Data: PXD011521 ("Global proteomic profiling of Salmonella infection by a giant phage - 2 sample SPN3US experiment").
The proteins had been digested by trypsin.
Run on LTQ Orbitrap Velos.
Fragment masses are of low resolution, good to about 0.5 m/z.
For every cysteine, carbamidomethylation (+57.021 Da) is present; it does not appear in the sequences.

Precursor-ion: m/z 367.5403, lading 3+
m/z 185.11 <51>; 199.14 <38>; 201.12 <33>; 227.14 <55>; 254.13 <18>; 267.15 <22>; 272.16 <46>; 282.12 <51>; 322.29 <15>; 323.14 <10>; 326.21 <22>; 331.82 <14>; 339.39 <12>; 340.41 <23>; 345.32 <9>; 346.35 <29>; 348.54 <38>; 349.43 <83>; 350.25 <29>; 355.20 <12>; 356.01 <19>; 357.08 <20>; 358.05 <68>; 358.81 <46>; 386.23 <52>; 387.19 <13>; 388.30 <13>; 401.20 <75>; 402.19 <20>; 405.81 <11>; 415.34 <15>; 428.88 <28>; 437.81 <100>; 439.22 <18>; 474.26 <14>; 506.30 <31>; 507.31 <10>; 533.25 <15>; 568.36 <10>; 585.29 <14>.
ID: LIVIEM(+15.99)NPR
Conf.: 99%
Other possibilities: none close
Mods: oxidation on M6; Explained intensity: 43%; Backbone bonds with an ion: 6 of 8; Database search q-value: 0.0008; Residues the ladder does not order: P8-R9
Peak identities:
y2 +PR	272.16
y3 +N	386.23
y4 +M(+15.99)	533.25
y4 2+	267.15
y5 2+ +E	331.82
y6 2+ +I	388.30
y7 2+ +V	437.81
b2 +LI	227.14
b3 +V	326.21
b4 +I	439.22
b5 +E	568.36
b6 2+ +M(+15.99)	358.05
b7 2+ +N	415.34
y2-H2O	254.13
a2	199.14
y3 13C	387.19